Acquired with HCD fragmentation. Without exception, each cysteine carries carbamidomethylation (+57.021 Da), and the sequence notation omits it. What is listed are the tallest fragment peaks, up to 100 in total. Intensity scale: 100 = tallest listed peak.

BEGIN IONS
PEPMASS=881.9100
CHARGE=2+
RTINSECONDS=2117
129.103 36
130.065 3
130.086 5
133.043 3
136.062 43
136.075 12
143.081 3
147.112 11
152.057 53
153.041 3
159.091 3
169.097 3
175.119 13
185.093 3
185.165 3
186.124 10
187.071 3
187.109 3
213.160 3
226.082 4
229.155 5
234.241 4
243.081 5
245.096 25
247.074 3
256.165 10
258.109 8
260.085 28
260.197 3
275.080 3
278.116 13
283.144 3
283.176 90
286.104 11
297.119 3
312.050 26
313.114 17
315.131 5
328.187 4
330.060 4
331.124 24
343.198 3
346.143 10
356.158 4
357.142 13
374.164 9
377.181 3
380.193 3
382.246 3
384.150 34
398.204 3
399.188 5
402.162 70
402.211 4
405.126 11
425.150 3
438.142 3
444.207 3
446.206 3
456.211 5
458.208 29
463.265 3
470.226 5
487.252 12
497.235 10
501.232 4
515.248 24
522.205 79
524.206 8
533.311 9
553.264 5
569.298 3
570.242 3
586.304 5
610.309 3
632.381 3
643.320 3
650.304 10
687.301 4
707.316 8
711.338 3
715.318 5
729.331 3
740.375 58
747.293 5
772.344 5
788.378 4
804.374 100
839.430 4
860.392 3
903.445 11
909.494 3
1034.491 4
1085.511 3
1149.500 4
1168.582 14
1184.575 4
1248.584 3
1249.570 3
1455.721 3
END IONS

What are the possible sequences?
SGDAAIVDMVPGKPM[+15.9949]CV, 0.99

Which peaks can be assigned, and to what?
278.116 y2 | 425.150 y3 | 522.205 y4 | 650.304 y5 | 707.316 y6 | 804.374 y7 | 903.445 y8 | 1034.491 y9 | 1149.500 y10 | 1248.584 y11 | 260.085 b3 | 331.124 b4 | 402.162 b5 | 515.248 b6 | 729.331 b8 | 860.392 b9 | 458.208 y4-CH4SO | 586.304 y5-CH4SO | 643.320 y6-CH4SO | 740.375 y7-CH4SO | 1085.511 y10-CH4SO | 1184.575 y11-CH4SO | 313.114 b4-H2O | 384.150 b5-H2O | 497.235 b6-H2O | 711.338 b8-H2O | 374.164 a5 | 487.252 a6 | 256.165 AAI internal | 258.109 DAA internal | 283.176 PGK internal | 315.131 GDAA internal | 328.187 IVD internal | 346.143 VDM internal | 382.246 VPGK internal | 405.126 PM[+15.9949]C internal | 133.043 immonium C(cam)

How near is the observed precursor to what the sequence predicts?
The calculated m/z is 881.9123, so the error is -2.6 ppm.

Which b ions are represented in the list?
b3, b4, b5, b6, b8 and b9.

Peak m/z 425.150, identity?
m/z: 425.150 | Ion: y3 | Description: the last 3 residues (MCV), charge 1+

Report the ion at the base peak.
That peak, m/z 804.374, is y7: the last 7 residues (PGKPMCV), charge 1+.